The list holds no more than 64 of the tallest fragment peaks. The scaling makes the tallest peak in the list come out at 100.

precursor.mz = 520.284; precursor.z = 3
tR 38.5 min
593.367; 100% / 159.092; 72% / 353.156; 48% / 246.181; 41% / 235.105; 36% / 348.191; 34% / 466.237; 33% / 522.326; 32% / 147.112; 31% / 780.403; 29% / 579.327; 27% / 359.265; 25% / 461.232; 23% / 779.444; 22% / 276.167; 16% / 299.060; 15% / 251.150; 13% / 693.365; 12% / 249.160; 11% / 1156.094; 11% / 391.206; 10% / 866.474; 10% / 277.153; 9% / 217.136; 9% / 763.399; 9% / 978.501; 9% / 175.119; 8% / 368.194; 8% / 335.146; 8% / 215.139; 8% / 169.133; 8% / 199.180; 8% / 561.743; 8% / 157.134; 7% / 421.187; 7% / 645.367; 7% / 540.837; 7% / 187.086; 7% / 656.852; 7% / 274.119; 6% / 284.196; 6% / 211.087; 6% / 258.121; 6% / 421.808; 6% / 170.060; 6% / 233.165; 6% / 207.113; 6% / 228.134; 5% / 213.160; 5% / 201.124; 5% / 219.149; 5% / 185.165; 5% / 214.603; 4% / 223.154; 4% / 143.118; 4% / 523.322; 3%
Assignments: 147.11: y1, 246.18: y2, 359.27: y3, 522.33: y4, 593.37: y5, 779.44: y6, 866.47: y7, 353.16: b3, 466.24: b4, 579.33: b5, 693.37: b6, 780.40: b7, 335.15: b3-H2O, 185.17: internal-LV-CO, 207.11: internal-AY-CO, 213.16: internal-LV, 223.15: internal-HL-CO, 228.13: internal-LN, 235.11: internal-AY, 249.16: internal-YL-CO, 251.15: internal-HL, 258.12: internal-WA, 274.12: internal-SW, 277.15: internal-YL, 348.19: internal-AYL, 421.19: internal-WAY, 159.09: W immonium
Leading candidate: TNHLLNSWAYLVK
Assignment confidence: 99%
Modified residues: none
Matched intensity: 73%
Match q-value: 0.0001
Measured neutral mass: 1557.830 Da
Order taken from the database: T1-H3

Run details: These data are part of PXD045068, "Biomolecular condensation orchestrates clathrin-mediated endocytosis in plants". Sample origin: Arabidopsis thaliana. PSB-D Arabidopsis cell suspension cultures expressing AtEH1-linker-TurboID; biotinylated proteins streptavidin-enriched and digested; LC-MS/MS on Q Exactive; Mascot search; enrichment scored against unrelated-bait TurboID datasets. Experimental condition: strain: PSB-D; material: cell suspension culture. Digested with trypsin. Instrument of acquisition: Q Exactive.